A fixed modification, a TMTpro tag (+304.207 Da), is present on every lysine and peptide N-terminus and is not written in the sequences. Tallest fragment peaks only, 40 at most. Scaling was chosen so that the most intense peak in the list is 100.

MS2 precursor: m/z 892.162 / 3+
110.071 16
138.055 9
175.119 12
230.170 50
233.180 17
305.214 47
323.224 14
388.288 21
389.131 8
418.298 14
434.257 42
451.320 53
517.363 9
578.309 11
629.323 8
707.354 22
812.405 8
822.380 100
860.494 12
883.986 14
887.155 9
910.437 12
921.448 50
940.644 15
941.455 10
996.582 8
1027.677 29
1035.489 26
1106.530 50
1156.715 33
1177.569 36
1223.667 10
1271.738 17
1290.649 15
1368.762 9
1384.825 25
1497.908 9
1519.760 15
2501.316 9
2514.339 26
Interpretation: ESGEDVNAAILDESGKK, near certain
Modified residues: only the fixed ones
Theoretical neutral mass: 2673.4643 Da
Source protein: Protein disulfide-isomerase A4 (Pdia4, P08003)
Residues: 462-478
Taxon: Mus musculus
Termini: one end was not made by the enzyme
Assigned peaks: [(451.320, "y1"), (940.644, "y3"), (1027.677, "y4"), (1156.715, "y5"), (1271.738, "y6"), (1384.825, "y7"), (1497.908, "y8"), (434.257, "b1"), (578.309, "b3"), (707.354, "b4"), (822.380, "b5"), (921.448, "b6"), (1035.489, "b7"), (1106.530, "b8"), (1177.569, "b9"), (1290.649, "b10"), (389.131, "int(SGED)"), (305.214, "tag ion")]

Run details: Source species: Mus musculus. Sample conditions: strain: C57BL/6J; genotype: wild type; mixed in run: ages 6, 15, 24 and 30 months. Protease: trypsin. Tandem mass spectra were obtained on Orbitrap Fusion Lumos.